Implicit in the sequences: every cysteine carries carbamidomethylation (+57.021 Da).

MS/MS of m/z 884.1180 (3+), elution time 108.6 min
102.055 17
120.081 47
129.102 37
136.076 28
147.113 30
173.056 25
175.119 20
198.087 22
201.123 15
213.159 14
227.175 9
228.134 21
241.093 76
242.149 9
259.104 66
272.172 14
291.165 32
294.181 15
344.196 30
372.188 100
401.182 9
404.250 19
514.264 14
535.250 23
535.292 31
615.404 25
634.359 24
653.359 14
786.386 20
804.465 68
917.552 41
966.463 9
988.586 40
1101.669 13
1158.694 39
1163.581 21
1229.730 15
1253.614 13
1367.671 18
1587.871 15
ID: (+43.01)-TNLYQDDAVTGEAAGLALGLVMLGSK 99%
PTMs: carbamylation on the N-terminus
Calculated monoisotopic mass: 2649.3320 Da
Matched intensity: 73%
Protein match: 26S proteasome non-ATPase regulatory subunit 1 (PSMD1, Q99460)
Precursor neutral mass: 2649.332 Da
Order not shown by the fragments: T1-N2, Q5-V9, T10-A13, G19-L20, G24-S25
Annotation:
imm. E 102.055
y1-H2O+ 129.102
imm. Y 136.076
y1+ 147.113
VT internal 201.123
LV internal 213.159
NL internal 228.134
b2-H2O+ 241.093
AGL internal 242.149
b2+ 259.104
y3+ 291.165
a3+ 344.196
b3+ 372.188
y4+ 404.250
b4+ 535.250
y5+ 535.292
y6+ 634.359
y8+ 804.465
y9+ 917.552
y10+ 988.586
y11+ 1101.669
y12+ 1158.694
y13+ 1229.730
y17+ 1587.871

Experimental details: Sample from Homo sapiens. The enzyme used for digestion was trypsin. The technique used to fragment the peptides was HCD.